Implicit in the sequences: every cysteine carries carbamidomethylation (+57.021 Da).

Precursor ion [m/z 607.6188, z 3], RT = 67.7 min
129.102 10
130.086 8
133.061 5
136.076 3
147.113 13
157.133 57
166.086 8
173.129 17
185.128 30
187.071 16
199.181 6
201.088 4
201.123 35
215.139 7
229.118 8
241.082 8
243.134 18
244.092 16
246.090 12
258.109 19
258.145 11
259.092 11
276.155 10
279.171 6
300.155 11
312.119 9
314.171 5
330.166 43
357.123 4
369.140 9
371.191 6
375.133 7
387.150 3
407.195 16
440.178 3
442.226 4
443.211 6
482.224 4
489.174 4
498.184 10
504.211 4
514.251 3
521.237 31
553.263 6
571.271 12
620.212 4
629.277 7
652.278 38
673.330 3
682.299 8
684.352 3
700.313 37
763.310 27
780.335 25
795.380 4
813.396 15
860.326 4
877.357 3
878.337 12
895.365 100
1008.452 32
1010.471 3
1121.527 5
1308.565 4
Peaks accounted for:
147.11 → y1
276.16 → y2
407.20 → y3
521.24 → y4
652.28 → y5
780.34 → y6
895.37 → y7
1008.45 → y8
1121.53 → y9
185.13 → b2
314.17 → b3
443.21 → b4
514.25 → b5
571.27 → b6
700.31 → b7
813.40 → b8
129.10 → y1-H2O
130.09 → y1-NH3
258.15 → y2-H2O
504.21 → y4-NH3
763.31 → y6-NH3
877.36 → y7-H2O
878.34 → y7-NH3
553.26 → b6-H2O
682.30 → b7-H2O
795.38 → b8-H2O
157.13 → a2
187.07 → internal-GE
201.09 → internal-EA
201.12 → internal-LD-CO
215.14 → internal-LE-CO
229.12 → internal-LD
241.08 → internal-EE-H2O
243.13 → internal-LE
244.09 → internal-DQ
246.09 → internal-MN
258.11 → internal-EAG
259.09 → internal-EE
300.16 → internal-GEL
371.19 → internal-AGEL
375.13 → internal-DQM
387.15 → internal-EEAG
489.17 → internal-DQMN
First choice: ALEEAGELLDQMNMEK
Estimated confidence: 99%
Theoretical neutral mass: 1819.8332 Da
Precursor error: +0.8 ppm
Explained intensity: 82%
Backbone bonds with an ion: 14 of 15
Protein: t-SNARE coiled-coil homology domain-containing protein (SMACR_06984, A0A8S8ZI05)
Protein's organism: Sordaria macrospora
Precursor neutral mass: 1819.835 Da
Residues the ladder does not order: A1-L2

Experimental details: The analysed material came from Sordaria macrospora. The sample: strain: R19027 (wild type); genotype: wild type; genome: PRJNA391581; material: mycelium; time: 7 days; medium: BMM liquid medium; method: trypsin digestion, pH 8. The digest was prepared with trypsin.